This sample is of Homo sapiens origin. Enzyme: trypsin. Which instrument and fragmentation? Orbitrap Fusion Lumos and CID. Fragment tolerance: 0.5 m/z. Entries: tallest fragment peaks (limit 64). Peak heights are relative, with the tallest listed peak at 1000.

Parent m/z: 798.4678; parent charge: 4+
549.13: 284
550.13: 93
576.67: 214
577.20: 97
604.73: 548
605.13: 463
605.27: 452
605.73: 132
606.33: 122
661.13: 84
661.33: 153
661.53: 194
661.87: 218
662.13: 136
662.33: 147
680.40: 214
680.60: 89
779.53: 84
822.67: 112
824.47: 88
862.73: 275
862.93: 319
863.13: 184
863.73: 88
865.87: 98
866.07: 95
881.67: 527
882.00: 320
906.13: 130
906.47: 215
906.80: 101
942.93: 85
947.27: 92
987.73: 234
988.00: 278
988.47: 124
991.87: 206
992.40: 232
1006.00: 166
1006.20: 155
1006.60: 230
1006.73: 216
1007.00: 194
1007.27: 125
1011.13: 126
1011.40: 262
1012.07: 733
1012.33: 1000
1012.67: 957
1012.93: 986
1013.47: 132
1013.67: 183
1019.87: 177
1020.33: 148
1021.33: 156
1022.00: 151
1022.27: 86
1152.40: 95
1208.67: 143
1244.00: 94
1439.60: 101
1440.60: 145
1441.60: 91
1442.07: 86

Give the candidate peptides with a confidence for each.
[+304.2071]-EDGNK[+304.2071]PGK[+304.2071]EDGNK[+304.2071]PGK[+304.2071] - confident

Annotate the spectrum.
549.13 (b2) | 550.13 (b2 isotope) | 576.67 (b5++ or y5++) | 604.73 (y6++) | 605.13 (y3) | 680.60 (y11+++ or b11+++) | 862.93 (b13+++) | 881.67 (y14+++) | 942.93 (y9++) | 991.87 (b10++) | 1020.33 (y11++ or b11++) | 1152.40 (b5) | 1208.67 (y6)

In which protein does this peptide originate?
Immunoglobulin G-binding protein A (spa, P38507, Staphylococcus aureus), residues 337 to 352.

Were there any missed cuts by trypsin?
Yes; the enzyme missed 1, after K8.

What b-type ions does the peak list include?
b2, b5, b10 and b13.

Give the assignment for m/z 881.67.
At m/z 881.67 the ion is y14+++, which denotes the last 14 residues (GNKPGKEDGNKPGK), charge 3+.